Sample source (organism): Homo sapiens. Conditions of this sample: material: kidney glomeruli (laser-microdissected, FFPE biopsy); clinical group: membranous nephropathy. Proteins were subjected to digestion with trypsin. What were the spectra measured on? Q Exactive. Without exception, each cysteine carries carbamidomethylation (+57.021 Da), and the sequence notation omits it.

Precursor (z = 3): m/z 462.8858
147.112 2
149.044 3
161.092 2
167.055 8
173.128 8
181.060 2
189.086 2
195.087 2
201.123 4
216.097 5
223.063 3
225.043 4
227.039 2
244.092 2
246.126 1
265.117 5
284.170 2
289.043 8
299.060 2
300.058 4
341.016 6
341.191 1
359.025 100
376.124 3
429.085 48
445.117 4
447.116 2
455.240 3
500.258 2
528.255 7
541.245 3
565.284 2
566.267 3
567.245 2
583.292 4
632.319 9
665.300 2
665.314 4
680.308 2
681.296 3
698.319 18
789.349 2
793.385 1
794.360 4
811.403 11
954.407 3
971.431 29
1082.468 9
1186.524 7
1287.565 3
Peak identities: 147.112 = y1, 284.170 = y2, 341.191 = y3, 583.292 = y5, 698.319 = y6, 811.403 = y7, 971.431 = y8, 1186.524 = y10, 1287.565 = y11, 201.123 = b2, 566.267 = y5-NH3, 680.308 = y6-H2O, 681.296 = y6-NH3, 793.385 = y7-H2O, 954.407 = y8-NH3, 1082.468 = y9-NH3, 541.245 = y9-H2O++, 173.128 = a2, 376.124 = internal-SQC
Likeliest peptide: VTSQCLDQNGHK
Probability correct: 99%
Modified residues: only the fixed ones
Chemical formula: C55H91N19O21S
Calculated monoisotopic mass: 1385.6358 Da
Error: -0.1 ppm
Share of listed intensity explained: 31%
Backbone bonds with an ion: 9 of 11
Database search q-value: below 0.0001
Taxon: Homo sapiens